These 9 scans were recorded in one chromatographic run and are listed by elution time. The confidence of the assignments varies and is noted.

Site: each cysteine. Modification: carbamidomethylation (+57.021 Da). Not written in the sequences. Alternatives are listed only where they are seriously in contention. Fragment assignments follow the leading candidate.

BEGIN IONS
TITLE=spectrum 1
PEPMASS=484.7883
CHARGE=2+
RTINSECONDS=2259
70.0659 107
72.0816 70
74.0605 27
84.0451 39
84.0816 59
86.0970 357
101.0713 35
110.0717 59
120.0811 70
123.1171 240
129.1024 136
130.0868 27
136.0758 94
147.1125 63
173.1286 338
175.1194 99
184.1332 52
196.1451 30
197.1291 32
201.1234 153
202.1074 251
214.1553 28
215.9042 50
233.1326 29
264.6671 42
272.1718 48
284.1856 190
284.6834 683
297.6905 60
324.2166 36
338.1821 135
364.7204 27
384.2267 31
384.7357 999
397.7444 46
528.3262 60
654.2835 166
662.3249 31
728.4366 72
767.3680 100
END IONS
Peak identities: no assignments
Assignment: no confident match

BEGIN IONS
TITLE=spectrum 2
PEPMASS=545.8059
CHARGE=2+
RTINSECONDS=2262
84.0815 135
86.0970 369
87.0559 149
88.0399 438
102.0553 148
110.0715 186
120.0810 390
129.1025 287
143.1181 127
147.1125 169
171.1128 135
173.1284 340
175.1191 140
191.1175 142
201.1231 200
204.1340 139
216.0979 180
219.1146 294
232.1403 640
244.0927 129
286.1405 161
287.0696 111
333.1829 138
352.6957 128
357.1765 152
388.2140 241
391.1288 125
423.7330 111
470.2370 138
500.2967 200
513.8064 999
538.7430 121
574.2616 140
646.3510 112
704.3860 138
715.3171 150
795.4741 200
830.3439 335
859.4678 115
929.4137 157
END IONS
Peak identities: 232.1403 y2 | 86.0970 imm. L/I | 175.1191 y1 | 84.0815 imm. K-NH3 | 859.4678 b9
Assignment: KLAMSVSAAGR
Confidence: long shot, 35%
Other possibilities: RSLSSLDVGR picked at isotope +1 - long shot, 5%; anything else - toss-up, 60%
More than one peptide fits the precursor and some of the fragments.

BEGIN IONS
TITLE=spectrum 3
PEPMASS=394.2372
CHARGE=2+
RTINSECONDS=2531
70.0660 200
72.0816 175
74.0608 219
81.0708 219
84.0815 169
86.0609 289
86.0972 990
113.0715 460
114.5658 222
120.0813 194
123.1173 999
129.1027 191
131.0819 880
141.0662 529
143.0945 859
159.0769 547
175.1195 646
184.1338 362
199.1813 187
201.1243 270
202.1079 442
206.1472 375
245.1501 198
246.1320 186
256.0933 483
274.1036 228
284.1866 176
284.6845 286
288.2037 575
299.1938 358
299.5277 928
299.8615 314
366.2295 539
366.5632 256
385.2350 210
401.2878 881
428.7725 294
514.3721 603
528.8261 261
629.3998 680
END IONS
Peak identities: 86.0972 imm. L/I | 401.2878 y3 | 131.0819 a2 | 629.3998 y5 | 175.1195 y1 | 514.3721 y4 | 288.2037 y2 | 159.0769 b2 | 141.0662 b2-H2O | 256.0933 b3-H2O | 274.1036 b3 | 74.0608 imm. T | 385.2350 precursor-H2O++
Assignment: GTDLIIR
Confidence: very likely, 85%
Other possibilities: anything else - long shot, 15%
Theoretical neutral mass: 786.4600 Da | Mass error: -0.1 ppm | Cleavages seen: 5 of 6

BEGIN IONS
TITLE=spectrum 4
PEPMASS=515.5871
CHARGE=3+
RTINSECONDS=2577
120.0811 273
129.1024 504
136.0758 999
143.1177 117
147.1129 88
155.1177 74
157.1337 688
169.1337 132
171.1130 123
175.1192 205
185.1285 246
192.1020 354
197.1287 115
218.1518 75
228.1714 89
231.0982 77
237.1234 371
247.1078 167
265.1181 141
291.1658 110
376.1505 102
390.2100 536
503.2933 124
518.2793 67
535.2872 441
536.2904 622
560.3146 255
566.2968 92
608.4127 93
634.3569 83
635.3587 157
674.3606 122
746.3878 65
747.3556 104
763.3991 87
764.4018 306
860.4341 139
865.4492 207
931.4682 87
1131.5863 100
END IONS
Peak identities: no assignments
Assignment: no reliable match
Seems to contain ions of: AIVKPVFNNGISQR [z=3] - 175.1192 y1 | 185.1285 b2 | 390.2100 y3 | 503.2933 y4 | 560.3146 y5 | 608.4127 b6 | 674.3606 y6 | 1131.5863 y10

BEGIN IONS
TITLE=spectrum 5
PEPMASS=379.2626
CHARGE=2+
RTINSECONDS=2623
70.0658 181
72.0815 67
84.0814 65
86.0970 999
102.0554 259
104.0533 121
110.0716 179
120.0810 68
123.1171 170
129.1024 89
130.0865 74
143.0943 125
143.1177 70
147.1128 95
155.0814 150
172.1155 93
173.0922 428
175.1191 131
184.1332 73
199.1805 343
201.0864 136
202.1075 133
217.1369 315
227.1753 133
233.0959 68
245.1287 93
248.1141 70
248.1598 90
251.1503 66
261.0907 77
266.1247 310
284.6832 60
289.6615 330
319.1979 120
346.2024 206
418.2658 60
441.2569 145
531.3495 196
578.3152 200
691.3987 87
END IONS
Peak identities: 86.0970 imm. L/I | 199.1805 a2 | 531.3495 y5 | 227.1753 b2 | 319.1979 y3 | 147.1128 y1 | 248.1598 y2 | 129.1024 y1-H2O | 130.0865 y1-NH3 | 72.0815 imm. V | 84.0814 imm. K-NH3 | 418.2658 y4
Assignment: ILLVATK
Confidence: likely, 65%
Other possibilities: LLLGITK - long shot, 25%
More than one peptide fits the precursor and some of the fragments.

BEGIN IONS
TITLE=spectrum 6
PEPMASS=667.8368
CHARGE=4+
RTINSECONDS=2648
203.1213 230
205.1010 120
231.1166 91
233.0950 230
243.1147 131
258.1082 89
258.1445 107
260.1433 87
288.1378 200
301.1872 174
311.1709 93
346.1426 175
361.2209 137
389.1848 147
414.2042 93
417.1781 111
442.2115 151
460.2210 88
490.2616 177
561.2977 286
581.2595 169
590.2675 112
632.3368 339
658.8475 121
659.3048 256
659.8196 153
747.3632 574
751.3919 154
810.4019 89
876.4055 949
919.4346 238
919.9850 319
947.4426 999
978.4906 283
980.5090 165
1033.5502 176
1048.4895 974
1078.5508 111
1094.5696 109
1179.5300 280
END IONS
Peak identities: no assignments
Assignment: unknown
Seems to contain ions of: GVMTAEDAAESVR [z=2] - 288.1378 b3 | 361.2209 y3 | 389.1848 b4 | 460.2210 b5 | 490.2616 y4 | 561.2977 y5 | 632.3368 y6 | 747.3632 y7 | 876.4055 y8 | 947.4426 y9 | 1048.4895 y10 | 1179.5300 y11

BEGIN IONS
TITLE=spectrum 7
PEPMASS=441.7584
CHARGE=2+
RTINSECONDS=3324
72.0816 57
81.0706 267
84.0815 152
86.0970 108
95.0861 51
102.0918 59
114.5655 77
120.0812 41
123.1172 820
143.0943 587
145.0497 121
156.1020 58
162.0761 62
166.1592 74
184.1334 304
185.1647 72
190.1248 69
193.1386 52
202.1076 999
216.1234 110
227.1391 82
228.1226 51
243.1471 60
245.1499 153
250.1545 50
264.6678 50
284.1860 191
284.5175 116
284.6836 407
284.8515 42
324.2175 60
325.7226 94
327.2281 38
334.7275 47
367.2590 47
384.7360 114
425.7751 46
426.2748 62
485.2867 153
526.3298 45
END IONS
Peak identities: 84.0815 imm. K-NH3 | 86.0970 imm. L/I | 185.1647 a2 | 72.0816 imm. V | 120.0812 imm. F
Assignment: LVFGVYGK
Confidence: toss-up, 45%
Other possibilities: anything else - toss-up, 55%

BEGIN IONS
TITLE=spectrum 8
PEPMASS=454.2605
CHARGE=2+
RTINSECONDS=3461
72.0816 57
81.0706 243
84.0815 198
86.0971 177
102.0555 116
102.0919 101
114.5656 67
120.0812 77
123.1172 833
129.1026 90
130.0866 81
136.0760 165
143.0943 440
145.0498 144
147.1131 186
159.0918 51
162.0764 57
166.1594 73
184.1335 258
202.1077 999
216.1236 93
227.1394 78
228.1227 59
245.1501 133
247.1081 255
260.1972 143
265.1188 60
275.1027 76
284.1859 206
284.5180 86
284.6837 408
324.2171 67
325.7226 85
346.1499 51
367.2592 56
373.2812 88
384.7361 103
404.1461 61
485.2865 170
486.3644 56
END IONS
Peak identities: 84.0815 imm. K-NH3 | 147.1131 y1 | 86.0971 imm. L/I | 136.0760 imm. Y | 260.1972 y2 | 102.0555 a1 | 129.1026 y1-H2O | 373.2812 y3 | 130.0866 y1-NH3 | 275.1027 b2-H2O | 404.1461 b3-H2O | 265.1188 a2 | 486.3644 y4
Assignment: EYELLLK
Confidence: likely, 80%
Other possibilities: anything else - long shot, 20%

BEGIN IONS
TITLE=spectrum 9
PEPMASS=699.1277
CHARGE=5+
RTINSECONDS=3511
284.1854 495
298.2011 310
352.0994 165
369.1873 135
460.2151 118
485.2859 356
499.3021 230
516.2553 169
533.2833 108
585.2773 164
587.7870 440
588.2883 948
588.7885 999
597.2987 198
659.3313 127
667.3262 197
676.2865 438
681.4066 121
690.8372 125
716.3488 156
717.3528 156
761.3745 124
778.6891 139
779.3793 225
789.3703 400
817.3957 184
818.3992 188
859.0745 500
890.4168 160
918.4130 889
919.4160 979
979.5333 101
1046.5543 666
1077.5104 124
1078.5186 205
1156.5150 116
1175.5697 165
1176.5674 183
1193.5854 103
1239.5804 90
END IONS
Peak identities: no assignments
Assignment: not identified

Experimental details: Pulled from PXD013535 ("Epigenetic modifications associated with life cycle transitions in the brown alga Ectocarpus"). The sample was obtained from Ectocarpus siliculosus. Recorded for this sample: strain: Ec32; material: histones from isolated nuclei; extract: acid-extracted histones, SDS-PAGE gel band, protease digest. Proteolytic enzyme: trypsin. Recorded with HCD fragmentation (instrument: Q Exactive HF-X).